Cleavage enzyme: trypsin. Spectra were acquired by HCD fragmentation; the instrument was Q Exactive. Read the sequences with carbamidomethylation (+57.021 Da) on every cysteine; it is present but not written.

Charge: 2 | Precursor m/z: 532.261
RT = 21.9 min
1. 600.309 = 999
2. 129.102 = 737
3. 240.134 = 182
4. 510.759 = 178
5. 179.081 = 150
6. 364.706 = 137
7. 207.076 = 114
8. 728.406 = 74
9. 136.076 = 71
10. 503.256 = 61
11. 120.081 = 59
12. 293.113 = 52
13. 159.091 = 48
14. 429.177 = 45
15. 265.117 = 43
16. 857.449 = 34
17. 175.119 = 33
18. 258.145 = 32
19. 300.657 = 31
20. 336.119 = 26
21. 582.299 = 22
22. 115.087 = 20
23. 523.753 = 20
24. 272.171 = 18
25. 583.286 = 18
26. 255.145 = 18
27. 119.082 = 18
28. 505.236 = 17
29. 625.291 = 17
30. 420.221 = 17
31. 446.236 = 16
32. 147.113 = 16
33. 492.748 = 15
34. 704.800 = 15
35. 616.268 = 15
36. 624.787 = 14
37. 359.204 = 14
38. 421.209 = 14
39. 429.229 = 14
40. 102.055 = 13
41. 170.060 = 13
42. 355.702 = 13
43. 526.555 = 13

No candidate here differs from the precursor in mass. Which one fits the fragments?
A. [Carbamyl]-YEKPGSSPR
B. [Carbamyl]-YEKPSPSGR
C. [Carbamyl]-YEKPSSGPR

Option A, [Carbamyl]-YEKPGSSPR. Matched b and y fragment ions: 13 for A, 10 for B and 11 for C.

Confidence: fairly confident
Fragment matches: imm. E 102.055; imm. Y 136.076; y1+ 175.119; a1+ 179.081; b1+ 207.076; EK-H2O internal 240.134; y2-NH3+ 255.145; EK internal 258.145; y2+ 272.171; y6++ 300.657; b2+ 336.119; y7-H2O++ 355.702; y3+ 359.204; y7++ 364.706; y8-H2O++ 420.221; y8++ 429.229; y4+ 446.236; y5+ 503.256; p-NH3++ 523.753; y6-H2O+ 582.299; y6-NH3+ 583.286; y6+ 600.309; y7+ 728.406; y8+ 857.449